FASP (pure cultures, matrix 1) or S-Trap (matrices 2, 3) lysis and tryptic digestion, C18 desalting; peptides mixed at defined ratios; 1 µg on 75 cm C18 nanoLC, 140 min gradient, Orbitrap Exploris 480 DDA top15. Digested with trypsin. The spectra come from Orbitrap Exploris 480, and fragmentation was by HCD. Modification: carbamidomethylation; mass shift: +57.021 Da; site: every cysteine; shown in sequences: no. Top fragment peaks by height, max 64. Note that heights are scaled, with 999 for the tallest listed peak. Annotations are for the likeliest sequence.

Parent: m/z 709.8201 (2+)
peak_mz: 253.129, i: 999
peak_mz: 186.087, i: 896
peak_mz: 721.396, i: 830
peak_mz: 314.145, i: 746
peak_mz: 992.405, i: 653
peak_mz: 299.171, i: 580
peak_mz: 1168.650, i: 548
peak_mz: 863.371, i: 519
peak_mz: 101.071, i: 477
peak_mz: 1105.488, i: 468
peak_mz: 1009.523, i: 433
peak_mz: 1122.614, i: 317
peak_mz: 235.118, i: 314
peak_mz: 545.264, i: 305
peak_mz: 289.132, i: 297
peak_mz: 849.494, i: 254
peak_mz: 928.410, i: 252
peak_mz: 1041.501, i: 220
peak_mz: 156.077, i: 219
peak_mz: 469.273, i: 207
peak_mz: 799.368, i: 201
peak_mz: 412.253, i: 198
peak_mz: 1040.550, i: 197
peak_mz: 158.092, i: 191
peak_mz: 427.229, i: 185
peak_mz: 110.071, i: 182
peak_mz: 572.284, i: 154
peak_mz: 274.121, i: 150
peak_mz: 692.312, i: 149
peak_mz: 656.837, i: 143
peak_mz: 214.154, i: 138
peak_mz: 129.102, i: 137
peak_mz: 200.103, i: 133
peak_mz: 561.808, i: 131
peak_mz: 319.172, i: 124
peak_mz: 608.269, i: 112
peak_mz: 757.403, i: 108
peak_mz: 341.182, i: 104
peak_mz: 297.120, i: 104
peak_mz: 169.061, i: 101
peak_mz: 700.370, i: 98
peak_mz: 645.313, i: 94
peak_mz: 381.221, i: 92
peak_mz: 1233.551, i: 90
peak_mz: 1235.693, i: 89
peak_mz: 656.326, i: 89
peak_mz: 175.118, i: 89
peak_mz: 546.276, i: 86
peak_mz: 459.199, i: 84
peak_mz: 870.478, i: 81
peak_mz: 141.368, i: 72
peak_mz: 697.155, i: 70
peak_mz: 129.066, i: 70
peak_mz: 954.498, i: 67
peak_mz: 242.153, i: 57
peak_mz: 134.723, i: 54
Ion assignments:
101.07: Imm-Q
158.09: a2
169.06: b2-NH3
175.12: y1
186.09: b2
297.12: b3-NH3
314.15: b3
319.17: y3
427.23: b4
545.26: y5
608.27: y11-H2O^2
692.31: y6
799.37: y8-CH4SO
863.37: y8
928.41: y9-CH4SO
992.41: y9
1105.49: y10
1233.55: y11
ID: NAQIEGNM(+15.99)PEGSR
Confidence: confident
Elemental formula: C55H91N19O23S
Mass error: +0.0 ppm
Matched intensity: 41%
Backbone bonds with an ion: 8 of 12